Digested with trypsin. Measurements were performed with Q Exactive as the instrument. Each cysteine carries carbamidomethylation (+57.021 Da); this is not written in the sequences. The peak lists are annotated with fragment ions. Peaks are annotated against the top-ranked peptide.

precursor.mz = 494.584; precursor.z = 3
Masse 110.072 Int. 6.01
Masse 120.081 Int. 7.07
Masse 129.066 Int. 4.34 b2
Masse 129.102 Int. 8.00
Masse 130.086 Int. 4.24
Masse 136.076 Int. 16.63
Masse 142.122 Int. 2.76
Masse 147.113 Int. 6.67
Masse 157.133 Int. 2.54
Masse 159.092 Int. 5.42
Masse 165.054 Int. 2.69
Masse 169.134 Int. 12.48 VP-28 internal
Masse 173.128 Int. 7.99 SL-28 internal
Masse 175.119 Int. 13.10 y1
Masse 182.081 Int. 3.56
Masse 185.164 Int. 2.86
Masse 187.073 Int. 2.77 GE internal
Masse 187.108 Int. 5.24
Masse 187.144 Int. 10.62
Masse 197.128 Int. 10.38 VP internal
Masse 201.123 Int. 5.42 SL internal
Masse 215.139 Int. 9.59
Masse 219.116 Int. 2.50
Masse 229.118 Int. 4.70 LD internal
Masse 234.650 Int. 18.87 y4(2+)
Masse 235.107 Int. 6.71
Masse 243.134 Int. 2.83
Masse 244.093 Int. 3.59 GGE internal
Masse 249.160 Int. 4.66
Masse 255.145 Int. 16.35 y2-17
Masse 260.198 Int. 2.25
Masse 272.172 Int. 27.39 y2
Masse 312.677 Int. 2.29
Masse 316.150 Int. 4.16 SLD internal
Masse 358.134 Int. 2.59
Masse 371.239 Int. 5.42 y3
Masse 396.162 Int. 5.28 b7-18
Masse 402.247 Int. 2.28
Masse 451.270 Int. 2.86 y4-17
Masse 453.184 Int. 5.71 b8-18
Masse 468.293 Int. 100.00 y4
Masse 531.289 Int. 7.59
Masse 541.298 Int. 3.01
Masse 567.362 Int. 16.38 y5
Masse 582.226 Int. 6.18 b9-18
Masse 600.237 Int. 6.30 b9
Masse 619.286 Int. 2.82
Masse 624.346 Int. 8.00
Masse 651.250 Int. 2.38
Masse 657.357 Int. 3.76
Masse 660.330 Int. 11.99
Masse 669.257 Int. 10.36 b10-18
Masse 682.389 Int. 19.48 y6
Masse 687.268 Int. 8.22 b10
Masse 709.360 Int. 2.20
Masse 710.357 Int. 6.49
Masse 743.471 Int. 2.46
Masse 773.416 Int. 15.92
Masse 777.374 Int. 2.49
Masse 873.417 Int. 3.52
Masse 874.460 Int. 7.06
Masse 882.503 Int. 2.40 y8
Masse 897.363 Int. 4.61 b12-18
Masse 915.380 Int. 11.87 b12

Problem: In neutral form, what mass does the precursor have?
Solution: The m/z less the proton mass (1.00728), all multiplied by 3, is 1480.730 Da.

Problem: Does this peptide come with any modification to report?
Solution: None.

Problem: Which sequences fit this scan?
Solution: AGGGGGGGESLDVPVPR (secure)

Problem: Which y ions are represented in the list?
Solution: y1, y2, y3, y4, y5, y6 and y8.